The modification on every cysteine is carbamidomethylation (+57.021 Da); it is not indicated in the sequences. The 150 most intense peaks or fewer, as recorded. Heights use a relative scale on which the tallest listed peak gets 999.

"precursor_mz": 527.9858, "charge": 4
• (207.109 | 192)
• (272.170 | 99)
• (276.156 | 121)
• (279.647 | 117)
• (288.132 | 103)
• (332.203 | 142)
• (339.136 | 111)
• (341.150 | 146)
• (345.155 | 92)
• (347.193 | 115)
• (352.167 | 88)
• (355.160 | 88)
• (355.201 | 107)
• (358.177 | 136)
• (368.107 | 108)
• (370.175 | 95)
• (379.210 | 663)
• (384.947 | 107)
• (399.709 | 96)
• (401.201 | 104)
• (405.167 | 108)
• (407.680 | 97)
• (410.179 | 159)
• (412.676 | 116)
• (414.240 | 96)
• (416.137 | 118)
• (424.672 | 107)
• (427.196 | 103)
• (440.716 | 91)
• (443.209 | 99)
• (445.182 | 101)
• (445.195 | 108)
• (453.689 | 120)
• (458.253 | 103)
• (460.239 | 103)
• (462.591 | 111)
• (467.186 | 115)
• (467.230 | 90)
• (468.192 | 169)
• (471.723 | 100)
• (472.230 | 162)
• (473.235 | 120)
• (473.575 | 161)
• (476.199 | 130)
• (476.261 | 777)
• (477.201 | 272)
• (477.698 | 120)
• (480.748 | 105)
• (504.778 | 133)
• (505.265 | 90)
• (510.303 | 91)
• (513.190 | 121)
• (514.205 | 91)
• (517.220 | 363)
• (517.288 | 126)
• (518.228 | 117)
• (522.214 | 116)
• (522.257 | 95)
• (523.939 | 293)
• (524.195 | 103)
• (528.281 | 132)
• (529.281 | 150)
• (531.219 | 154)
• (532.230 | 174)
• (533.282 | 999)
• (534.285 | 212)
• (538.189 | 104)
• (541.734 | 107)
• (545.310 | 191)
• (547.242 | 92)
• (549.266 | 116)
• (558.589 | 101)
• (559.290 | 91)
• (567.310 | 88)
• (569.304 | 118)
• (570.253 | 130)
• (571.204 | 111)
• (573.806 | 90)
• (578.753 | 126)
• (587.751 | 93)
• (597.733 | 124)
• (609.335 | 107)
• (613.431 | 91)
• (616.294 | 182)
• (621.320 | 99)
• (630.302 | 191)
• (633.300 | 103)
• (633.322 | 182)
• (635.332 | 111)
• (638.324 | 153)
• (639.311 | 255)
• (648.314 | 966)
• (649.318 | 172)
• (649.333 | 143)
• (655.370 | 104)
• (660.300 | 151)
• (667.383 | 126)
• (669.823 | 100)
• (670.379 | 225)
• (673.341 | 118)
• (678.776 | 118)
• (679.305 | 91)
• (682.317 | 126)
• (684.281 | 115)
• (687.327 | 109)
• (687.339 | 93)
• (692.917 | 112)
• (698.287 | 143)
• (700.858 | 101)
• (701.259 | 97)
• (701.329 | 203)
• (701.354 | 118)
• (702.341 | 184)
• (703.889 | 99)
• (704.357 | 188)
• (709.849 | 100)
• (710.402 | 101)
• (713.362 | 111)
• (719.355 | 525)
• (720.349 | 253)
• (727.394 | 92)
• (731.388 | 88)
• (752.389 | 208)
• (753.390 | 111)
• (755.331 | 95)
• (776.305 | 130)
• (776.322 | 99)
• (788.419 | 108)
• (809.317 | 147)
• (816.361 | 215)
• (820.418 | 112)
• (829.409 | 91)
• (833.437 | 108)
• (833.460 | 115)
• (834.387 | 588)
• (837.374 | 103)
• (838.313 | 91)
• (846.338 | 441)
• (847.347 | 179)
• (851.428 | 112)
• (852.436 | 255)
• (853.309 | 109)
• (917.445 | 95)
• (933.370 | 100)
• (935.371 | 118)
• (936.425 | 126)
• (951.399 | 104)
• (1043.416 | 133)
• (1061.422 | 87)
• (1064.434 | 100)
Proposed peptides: {"YAQHWCSQLTDADGPFGR": 0.99}
PTMs: only the fixed ones | Elemental formula: C92H129N27O29S | Error: -1.4 ppm | Intensity explained: 33% | Bonds covered: 10 of 17 | Protein: Mucin-5AC (MUC5AC, P98088)
Marked peaks: a2+ = 207.109, internal ADGP = 341.150, b3-H2O+ = 345.155, y3+ = 379.210, y4-H2O+ = 458.253, b7++ = 467.186, y4+ = 476.261, b8-H2O++ = 522.214, b8++ = 531.219, y5+ = 533.282, y5+ 13C = 534.285, b9-H2O++ = 578.753, b9++ = 587.751, y6-H2O+ = 630.302, y6+ = 648.314, y6+ 13C = 649.318, y7-H2O+ = 701.329, y7+ = 719.355, y8-H2O+ = 816.361, y8+ = 834.387, b6+ = 846.338, b6+ 13C = 847.347, b7+ = 933.370, b8-H2O+ = 1043.416, b8+ = 1061.422

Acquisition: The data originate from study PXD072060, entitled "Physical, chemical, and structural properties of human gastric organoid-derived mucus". Organisms in this study: Homo sapiens and Sus scrofa domesticus. The enzyme used for digestion was trypsin. Measured on Bruker Daltonics timsTOF series.